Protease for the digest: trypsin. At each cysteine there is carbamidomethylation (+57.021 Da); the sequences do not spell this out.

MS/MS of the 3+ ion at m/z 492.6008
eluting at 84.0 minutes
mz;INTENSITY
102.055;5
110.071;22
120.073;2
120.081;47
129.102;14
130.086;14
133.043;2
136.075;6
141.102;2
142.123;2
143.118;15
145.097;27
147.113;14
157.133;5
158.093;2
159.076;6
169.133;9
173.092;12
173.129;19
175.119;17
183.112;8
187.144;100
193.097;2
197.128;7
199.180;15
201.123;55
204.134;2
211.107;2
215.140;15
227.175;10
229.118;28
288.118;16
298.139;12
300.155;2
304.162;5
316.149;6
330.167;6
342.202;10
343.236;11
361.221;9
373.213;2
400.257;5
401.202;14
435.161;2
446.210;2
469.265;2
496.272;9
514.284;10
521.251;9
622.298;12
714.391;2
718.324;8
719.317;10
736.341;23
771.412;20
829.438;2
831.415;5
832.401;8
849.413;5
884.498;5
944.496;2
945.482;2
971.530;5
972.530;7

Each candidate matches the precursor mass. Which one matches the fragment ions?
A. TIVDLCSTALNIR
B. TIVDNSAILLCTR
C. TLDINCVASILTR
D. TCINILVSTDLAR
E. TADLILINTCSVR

Answer E: TADLILINTCSVR.

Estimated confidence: almost certain
Annotated peaks: 133.04 = imm(C(cam)), 145.10 = a2, 158.09 = y1-NH3, 173.09 = b2, 175.12 = y1, 288.12 = b3, 300.16 = internal ADL, 342.20 = internal DLI, 361.22 = y3, 401.20 = b4, 496.27 = b5-H2O, 514.28 = b5, 521.25 = y4, 622.30 = y5, 718.32 = y6-H2O, 719.32 = y6-NH3, 736.34 = y6, 831.42 = y7-H2O, 832.40 = y7-NH3, 849.41 = y7, 944.50 = y8-H2O, 945.48 = y8-NH3